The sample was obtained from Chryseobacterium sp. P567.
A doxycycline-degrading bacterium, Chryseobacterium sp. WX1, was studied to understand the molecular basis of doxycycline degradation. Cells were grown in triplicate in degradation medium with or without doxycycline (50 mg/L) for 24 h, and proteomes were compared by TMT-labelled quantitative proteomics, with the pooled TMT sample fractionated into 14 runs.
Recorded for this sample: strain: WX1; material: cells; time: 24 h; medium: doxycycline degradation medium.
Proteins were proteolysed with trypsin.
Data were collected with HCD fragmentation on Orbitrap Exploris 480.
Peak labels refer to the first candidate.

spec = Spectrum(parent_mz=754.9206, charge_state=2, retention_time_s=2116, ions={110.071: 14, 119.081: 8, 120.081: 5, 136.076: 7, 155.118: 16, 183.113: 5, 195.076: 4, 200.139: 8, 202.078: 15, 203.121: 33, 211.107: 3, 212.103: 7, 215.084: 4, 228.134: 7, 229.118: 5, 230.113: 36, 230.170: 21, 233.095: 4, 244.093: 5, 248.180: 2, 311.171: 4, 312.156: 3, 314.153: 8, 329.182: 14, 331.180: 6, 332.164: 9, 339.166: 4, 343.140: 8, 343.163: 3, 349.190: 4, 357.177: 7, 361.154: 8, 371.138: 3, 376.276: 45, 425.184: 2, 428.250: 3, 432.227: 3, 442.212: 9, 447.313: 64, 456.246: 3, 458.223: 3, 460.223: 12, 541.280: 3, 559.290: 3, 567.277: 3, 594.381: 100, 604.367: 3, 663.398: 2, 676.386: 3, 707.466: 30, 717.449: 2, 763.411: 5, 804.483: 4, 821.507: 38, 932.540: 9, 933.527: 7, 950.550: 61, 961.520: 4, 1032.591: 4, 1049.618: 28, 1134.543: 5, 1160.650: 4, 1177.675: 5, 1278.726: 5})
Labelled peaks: y1 376.276, y2 447.313, y3 594.381, y4 707.466, y5 821.507, y6 950.550, y7 1049.618, y8 1177.675, y9 1278.726, b3 332.164, b4 460.223, b5 559.290, y5-NH3 804.483, y6-H2O 932.540, y6-NH3 933.527, y7-NH3 1032.591, y8-NH3 1160.650, b3-H2O 314.153, b4-H2O 442.212, b5-H2O 541.280, a2 203.121, a4 432.227, int(QV-CO) 200.139, int(VE-H2O) 211.107, int(TQ-H2O) 212.103, int(MT-H2O) 215.084, int(QV) 228.134, int(VE) 229.118, int(TQ) 230.113, int(MT) 233.095, int(EN) 244.093, int(TQV-H2O) 311.171, int(TQV) 329.182, int(QVE-H2O) 339.166, int(MTQ-H2O) 343.140, int(VEN) 343.163, int(QVE) 357.177, int(MTQ) 361.154, int(VENL) 456.246, int(TQVE) 458.223, immonium F 120.081, intact tag 230.170
Call: VMTQVENLFAK[+229.1629] (99%)
PTMs: a TMT 6/10/11-plex tag on K11
Formula: C65[13C]4H114N15[15N]O19S
Calculated monoisotopic mass: 1507.8271 Da
Precursor error: -0.3 ppm
Matched intensity: 84%
Bond coverage: 9 of 10
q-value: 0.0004
Order taken from the database: V1-M2